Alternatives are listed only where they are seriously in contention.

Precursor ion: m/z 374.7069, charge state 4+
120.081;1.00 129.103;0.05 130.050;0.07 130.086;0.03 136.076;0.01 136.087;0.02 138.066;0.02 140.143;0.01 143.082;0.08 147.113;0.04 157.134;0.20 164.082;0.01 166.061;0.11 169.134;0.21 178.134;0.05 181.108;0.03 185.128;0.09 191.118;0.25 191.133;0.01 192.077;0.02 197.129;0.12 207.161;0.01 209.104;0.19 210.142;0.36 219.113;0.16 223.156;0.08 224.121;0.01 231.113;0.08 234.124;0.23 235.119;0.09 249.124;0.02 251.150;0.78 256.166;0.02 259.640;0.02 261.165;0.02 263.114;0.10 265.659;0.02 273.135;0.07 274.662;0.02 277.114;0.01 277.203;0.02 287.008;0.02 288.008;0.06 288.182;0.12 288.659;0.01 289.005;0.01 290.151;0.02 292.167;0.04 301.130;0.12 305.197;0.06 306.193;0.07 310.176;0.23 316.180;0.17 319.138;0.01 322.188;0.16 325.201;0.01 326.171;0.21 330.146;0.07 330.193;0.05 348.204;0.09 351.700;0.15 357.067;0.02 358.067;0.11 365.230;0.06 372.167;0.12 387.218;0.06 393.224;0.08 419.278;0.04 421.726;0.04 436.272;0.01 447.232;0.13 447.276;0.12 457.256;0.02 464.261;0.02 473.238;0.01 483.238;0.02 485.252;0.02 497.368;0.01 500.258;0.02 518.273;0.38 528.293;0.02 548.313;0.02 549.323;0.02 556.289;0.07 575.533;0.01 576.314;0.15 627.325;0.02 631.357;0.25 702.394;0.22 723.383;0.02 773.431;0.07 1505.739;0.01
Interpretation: LHPVEFAALAHYK (99%)
Modified residues: none
Calculated monoisotopic mass: 1494.7983 Da
Mass error: +0.1 ppm
Cleavages seen: 11 of 12
Observed mass: 1494.798 Da
Residues whose order the peaks leave open: L1-H2
Assigned peaks: Imm-F 120.081, y1-H2O 129.103, y1-NH3 130.086, Imm-Y 136.076, internal AA 143.082, y1 147.113, internal AL-CO 157.134, internal PV-CO 169.134, internal AH-CO 181.108, internal AL 185.128, internal FA-CO 191.118, internal PV 197.129, internal AH 209.104, internal FA 219.113, a2 223.156, y3(2+) 224.121, internal HP 235.119, b2 251.150, internal AAL 256.166, y4(2+) 259.640, internal HY-CO 273.135, b5(2+) 288.659, internal FAA 290.151, y2-H2O 292.167, internal HY 301.130, y2 310.176, y5(2+) 316.180, internal LAH 322.188, internal PVE 326.171, b3-H2O 330.193, b3 348.204, y6(2+) 351.700, internal AHY 372.167, y7(2+) 387.218, internal ALAH 393.224, a4 419.278, y3 447.232, b4 447.276, internal PVEF 473.238, internal LAHY 485.252, y4-H2O 500.258, y4 518.273, b5 576.314, y5 631.357, y6 702.394, b6 723.383, y7 773.431

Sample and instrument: The sample under study is from Homo sapiens. Fragmentation | HCD.